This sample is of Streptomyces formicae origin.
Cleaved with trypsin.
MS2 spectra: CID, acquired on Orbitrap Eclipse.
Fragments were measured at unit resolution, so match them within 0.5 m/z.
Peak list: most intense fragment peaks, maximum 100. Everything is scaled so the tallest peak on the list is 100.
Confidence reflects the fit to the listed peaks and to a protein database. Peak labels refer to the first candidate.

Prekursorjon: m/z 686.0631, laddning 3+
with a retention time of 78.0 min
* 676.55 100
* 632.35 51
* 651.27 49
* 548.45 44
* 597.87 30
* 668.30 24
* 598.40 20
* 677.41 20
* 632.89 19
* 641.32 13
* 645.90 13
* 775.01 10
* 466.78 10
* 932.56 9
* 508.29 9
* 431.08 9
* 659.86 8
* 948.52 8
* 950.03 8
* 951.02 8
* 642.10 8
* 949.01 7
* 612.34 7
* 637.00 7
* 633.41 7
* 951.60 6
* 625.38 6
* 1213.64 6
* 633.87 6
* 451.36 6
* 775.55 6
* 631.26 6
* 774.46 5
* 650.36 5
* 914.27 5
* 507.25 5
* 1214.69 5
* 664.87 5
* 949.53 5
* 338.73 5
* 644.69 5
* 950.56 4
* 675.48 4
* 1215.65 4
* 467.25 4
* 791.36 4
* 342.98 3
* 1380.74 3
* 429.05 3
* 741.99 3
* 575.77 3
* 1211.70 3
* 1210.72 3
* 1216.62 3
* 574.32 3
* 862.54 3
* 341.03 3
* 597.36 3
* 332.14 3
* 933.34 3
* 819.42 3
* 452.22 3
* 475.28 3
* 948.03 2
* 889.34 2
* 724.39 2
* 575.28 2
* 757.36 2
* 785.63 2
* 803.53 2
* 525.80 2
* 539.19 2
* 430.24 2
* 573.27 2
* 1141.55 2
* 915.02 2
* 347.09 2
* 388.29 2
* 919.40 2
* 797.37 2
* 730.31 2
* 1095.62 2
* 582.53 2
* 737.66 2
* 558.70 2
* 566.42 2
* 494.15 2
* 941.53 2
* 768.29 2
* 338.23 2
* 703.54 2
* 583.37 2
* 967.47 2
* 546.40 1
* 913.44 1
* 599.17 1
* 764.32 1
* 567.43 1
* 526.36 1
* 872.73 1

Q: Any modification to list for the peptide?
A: Yes, this peptide carries a TMTpro tag on the N-terminus and a TMTpro tag on K15.

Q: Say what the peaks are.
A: 451.36 y1 +K(+304.21) | 508.29 y2 +G | 676.55 y4 +PA | 862.54 y6 +SV | 507.25 b2 +(+304.21)-MA | 819.42 b6 | 932.56 b7 +L | 466.78 b7++ | 548.45 b8++ +Y | 597.87 b9++ +V | 641.32 b10++ +S | 1380.74 b11 +V | 775.01 b13++ +PA | 803.53 b14++ +G | 645.90 y10-H2O++ | 632.35 b10-H2O++ | 677.41 y4 iso1

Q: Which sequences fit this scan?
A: (+304.21)-MAPGSALYVSVPAGK(+304.21) (very high)

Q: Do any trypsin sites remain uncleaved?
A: No site was missed.

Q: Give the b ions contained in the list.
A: b2, b6, b7, b8, b9, b10, b11, b13 and b14.

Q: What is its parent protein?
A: Putative secreted protein (KY5_0310c, A0A291Q1F6), residues 868 to 882.

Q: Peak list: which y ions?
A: y1, y2, y4 and y6.